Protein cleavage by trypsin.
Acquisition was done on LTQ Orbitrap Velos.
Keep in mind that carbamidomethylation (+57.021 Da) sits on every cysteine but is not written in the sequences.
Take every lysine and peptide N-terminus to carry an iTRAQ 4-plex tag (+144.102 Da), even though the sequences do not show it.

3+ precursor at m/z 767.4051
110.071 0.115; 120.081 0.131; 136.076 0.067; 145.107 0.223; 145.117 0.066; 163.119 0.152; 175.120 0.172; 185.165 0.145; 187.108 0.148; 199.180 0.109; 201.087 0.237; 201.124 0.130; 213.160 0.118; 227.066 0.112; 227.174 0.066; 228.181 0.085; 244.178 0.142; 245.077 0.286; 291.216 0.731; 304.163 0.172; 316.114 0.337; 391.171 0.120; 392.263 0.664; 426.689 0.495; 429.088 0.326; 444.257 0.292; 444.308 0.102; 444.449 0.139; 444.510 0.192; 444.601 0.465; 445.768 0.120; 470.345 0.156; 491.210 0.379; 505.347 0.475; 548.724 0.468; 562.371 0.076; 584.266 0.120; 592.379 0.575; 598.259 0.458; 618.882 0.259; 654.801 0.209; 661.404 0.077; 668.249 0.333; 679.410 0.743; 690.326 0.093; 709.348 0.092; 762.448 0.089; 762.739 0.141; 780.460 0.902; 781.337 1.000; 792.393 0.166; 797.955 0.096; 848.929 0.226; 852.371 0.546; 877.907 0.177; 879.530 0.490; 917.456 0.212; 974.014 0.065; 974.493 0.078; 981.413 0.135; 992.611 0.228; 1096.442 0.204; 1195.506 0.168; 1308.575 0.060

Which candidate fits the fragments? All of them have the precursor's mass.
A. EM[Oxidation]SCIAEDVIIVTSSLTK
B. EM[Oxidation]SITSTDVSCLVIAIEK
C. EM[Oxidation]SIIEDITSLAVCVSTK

Selected: A, EM[Oxidation]SCIAEDVIIVTSSLTK. The b and y ion matches total 14 for A, 1 for B and 2 for C.

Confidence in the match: 0.99
Fragment assignments: {"145.107": "cleaved tag", "185.165": "internal VI-CO", "199.180": "internal II-CO", "201.087": "internal AE", "201.124": "internal VT", "213.160": "internal VI", "227.066": "internal ED-H2O", "227.174": "internal II", "245.077": "internal ED", "291.216": "y1+", "316.114": "internal AED", "392.263": "y2+", "505.347": "y3+", "592.379": "y4+", "661.404": "y5-H2O+", "668.249": "b4+", "679.410": "y5+", "762.448": "y6-H2O+", "780.460": "y6+", "781.337": "b5+", "852.371": "b6+", "879.530": "y7+", "981.413": "b7+", "992.611": "y8+", "1096.442": "b8+", "1195.506": "b9+"}